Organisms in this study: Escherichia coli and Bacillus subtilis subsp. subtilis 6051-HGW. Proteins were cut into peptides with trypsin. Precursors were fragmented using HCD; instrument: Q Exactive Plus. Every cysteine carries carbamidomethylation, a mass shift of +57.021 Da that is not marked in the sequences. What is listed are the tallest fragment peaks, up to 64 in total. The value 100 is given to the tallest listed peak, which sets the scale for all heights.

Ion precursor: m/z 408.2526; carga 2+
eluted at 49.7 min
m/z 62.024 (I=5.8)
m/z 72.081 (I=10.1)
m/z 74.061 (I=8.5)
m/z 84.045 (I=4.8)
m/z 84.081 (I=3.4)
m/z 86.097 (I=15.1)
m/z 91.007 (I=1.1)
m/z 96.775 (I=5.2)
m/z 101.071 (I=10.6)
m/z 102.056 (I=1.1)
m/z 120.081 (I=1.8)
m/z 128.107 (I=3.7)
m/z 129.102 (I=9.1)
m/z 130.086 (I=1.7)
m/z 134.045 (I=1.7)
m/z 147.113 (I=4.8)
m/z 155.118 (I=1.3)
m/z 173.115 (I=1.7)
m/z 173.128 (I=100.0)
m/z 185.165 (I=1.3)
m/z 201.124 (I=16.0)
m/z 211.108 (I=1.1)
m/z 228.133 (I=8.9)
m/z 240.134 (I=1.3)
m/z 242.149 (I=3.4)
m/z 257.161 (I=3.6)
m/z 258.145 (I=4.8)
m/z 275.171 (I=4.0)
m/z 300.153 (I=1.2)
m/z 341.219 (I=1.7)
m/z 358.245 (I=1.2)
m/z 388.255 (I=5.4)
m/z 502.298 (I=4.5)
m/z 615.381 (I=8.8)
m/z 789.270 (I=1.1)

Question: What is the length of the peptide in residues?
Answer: Number of residues: 7.

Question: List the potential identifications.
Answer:
1. TVLNLQK: 0.99

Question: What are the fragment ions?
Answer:
m/z 173.128: a2
m/z 201.124: b2
m/z 86.097: immonium L/I
m/z 101.071: immonium Q
m/z 72.081: immonium V
m/z 129.102: y1-H2O
m/z 228.133: internal LN
m/z 615.381: y5
m/z 74.061: a1
m/z 388.255: y3
m/z 84.045: immonium Q-NH3
m/z 147.113: y1
m/z 258.145: y2-NH3
m/z 502.298: y4
m/z 275.171: y2
m/z 257.161: y2-H2O
m/z 84.081: immonium K-NH3
m/z 242.149: internal LQ
m/z 341.219: internal LNL
m/z 130.086: y1-NH3

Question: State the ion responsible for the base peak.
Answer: The peak at m/z 173.128 is the ion a2, which here means the first 2 residues (TV), charge 1+, minus CO.